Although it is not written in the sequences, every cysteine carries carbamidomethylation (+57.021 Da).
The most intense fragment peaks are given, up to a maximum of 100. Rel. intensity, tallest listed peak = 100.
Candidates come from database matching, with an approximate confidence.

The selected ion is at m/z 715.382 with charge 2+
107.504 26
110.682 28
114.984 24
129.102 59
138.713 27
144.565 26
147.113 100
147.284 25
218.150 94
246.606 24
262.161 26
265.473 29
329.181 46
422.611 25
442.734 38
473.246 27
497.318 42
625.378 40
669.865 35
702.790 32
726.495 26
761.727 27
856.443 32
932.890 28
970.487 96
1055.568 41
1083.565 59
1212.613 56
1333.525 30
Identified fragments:
| m/z | ion |
|---|---|
| 147.113 | y(1) +K |
| 218.150 | y(2) +A |
| 497.318 | b(4) |
| 625.378 | b(5) +Q |
| 856.443 | b(7) +CA |
| 970.487 | b(8) +N |
| 1083.565 | b(9) +I |
| 1212.613 | b(10) +E |
| 129.102 | y(1)-H2O |
| 329.181 | y(3)-H2O |
Hits: {"RLQVQCANIEAK": "confident, 99%"}
Calculated monoisotopic mass: 1428.7507 Da
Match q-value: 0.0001
Source protein: Nucleosome assembly protein 1-like 4a (nap1l4a, A0A8C4GHQ7)
Protein positions: 45-56
Order taken from the database: R1-V4, C6-A7

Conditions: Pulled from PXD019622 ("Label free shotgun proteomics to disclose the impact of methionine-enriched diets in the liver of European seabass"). The biological source of the sample is Dicentrarchus labrax. Experimental condition: material: liver; time: 85 days of feeding. The proteins were cleaved with trypsin. Data were collected on Q Exactive.